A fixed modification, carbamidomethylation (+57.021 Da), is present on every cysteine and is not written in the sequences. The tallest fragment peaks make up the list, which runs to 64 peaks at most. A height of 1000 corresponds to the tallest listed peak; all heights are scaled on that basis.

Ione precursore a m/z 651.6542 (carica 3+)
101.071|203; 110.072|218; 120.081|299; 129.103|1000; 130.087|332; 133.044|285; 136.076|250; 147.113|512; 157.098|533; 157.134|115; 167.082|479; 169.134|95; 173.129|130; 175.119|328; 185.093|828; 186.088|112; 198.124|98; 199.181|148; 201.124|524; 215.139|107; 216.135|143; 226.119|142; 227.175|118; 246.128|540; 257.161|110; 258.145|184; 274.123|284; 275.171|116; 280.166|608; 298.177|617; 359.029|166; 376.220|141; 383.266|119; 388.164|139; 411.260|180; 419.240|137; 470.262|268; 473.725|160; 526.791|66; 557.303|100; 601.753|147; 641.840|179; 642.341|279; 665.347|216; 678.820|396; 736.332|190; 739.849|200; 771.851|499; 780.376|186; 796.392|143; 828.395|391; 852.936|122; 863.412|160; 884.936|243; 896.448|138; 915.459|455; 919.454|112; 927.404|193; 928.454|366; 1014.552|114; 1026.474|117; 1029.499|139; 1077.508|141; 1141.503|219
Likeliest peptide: PSLLADSKDVM[+15.9949]DSTTTQK (high)
Mods: oxidation on M11
Calculated monoisotopic mass: 1951.9408 Da
Error: -0.0 ppm
Intensity explained: 69%
Bonds covered: 14 of 17
Measured neutral mass: 1951.941 Da
Order not shown by the fragments: S7-K8, S13-T15
Fragment ions: y(1)-H2O 129.103, b(2) 185.093, b(3) 298.177, b(3)-H2O 280.166, a(2) 157.098, internal SL 201.124, y(1) 147.113, y(14)++ 771.851, b(2)-H2O 167.082, y(12)++ 678.820, y(15)++ 828.395, y(17)++ 928.454, y(1)-NH3 130.087, y(16)++ 884.936, y(10) 1141.503, y(6) 665.347, imm. Q 101.071, y(14)-CH4SO++ 739.849, y(8) 927.404, y(13)++ 736.332, y(7) 780.376, y(2)-NH3 258.145, b(4) 411.260, y(8)-CH4SO 863.412, internal LL-CO 199.181, internal SK 216.135, y(15)-CH4SO++ 796.392, y(3) 376.220, y(10)-CH4SO 1077.508, y(17)-CH4SO++ 896.448, internal SL-CO 173.129, y(16)-CH4SO++ 852.936, a(4) 383.266, internal LL 227.175, y(9) 1026.474, y(2) 275.171, y(17)-H2O++ 919.454, y(2)-H2O 257.161, internal SK-H2O 198.124

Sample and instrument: The sample material stems from Homo sapiens. Sample conditions: material: bladder tissue; method: LC-MS/MS, Q Exactive HF. Proteins were proteolysed with trypsin. The fragments were produced by HCD.